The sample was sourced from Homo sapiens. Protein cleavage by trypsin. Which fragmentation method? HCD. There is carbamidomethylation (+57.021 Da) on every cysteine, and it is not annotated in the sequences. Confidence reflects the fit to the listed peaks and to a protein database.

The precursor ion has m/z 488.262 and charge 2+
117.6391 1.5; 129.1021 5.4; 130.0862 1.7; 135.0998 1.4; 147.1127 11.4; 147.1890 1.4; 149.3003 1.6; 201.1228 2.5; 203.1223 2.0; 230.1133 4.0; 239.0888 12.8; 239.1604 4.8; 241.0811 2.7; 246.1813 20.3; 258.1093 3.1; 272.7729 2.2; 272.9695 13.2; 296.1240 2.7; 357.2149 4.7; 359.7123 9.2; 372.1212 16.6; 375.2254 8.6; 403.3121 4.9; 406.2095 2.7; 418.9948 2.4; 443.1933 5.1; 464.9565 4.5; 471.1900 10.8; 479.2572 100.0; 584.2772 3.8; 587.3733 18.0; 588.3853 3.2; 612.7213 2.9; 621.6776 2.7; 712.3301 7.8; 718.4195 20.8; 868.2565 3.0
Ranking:
1) QEMVIEVK (almost certain, 99%)
PTMs: none | Calculated monoisotopic mass: 974.5107 Da | Intensity explained: 76% | Protein match: Rho guanine nucleotide exchange factor 17 (ARHGEF17, Q96PE2) | Residues whose order the peaks leave open: Q1-E2, V4-I5
Peak assignments:
| m/z | ion |
|---|---|
| 479.26 | parent-H2O++ |
| 718.42 | y6 |
| 246.18 | y2 |
| 587.37 | y5 |
| 372.12 | b3-NH3 |
| 147.11 | y1 |
| 471.19 | b4-NH3 |
| 359.71 | y6++ |
| 375.23 | y3 |
| 712.33 | b6-H2O |
| 129.10 | y1-H2O |
| 357.21 | y3-H2O |
| 230.11 | a2 |
| 584.28 | b5-NH3 |
| 258.11 | b2 |
| 241.08 | b2-NH3 |
| 130.09 | y1-NH3 |